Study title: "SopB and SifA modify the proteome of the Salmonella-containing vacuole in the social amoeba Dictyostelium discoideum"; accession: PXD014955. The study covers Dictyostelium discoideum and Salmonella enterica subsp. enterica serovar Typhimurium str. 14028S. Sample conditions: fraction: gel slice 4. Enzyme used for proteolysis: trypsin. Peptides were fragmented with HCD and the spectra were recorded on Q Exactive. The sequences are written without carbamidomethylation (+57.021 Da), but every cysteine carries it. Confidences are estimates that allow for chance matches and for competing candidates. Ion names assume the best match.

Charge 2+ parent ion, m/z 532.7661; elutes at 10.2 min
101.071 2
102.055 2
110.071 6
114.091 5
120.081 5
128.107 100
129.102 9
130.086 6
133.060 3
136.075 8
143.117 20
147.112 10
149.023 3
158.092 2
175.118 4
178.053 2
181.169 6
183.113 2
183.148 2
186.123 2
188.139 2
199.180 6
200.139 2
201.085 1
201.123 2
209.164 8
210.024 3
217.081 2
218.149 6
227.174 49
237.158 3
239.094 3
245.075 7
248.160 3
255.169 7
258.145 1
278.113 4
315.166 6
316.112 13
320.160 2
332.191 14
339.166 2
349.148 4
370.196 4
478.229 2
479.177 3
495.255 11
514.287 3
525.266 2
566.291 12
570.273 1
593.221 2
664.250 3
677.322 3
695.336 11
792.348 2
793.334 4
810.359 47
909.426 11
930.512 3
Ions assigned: 147.11 is y1 | 218.15 is y2 | 332.19 is y3 | 495.26 is y4 | 566.29 is y5 | 695.34 is y6 | 810.36 is y7 | 909.43 is y8 | 255.17 is b2 | 370.20 is b3 | 570.27 is b5 | 129.10 is y1-H2O | 130.09 is y1-NH3 | 200.14 is y2-H2O | 201.12 is y2-NH3 | 315.17 is y3-NH3 | 478.23 is y4-NH3 | 677.32 is y6-H2O | 339.17 is y6-H2O^2 | 792.35 is y7-H2O | 793.33 is y7-NH3 | 237.16 is b2-H2O | 128.11 is a1 | 227.17 is a2 | 201.09 is internal EA | 217.08 is internal DE-CO | 245.08 is internal DE | 278.11 is internal YN | 316.11 is internal DEA | 349.15 is internal AYN | 479.18 is internal DEAY | 102.06 is immonium E | 136.08 is immonium Y
Suggested sequence: (+42.01)-LVDEAYNAK (85%)
Formula: C47H73N11O17
Calculated mass: 1063.5186 Da
Cleavages seen: 8 of 8
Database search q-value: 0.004
Residues the ladder does not order: none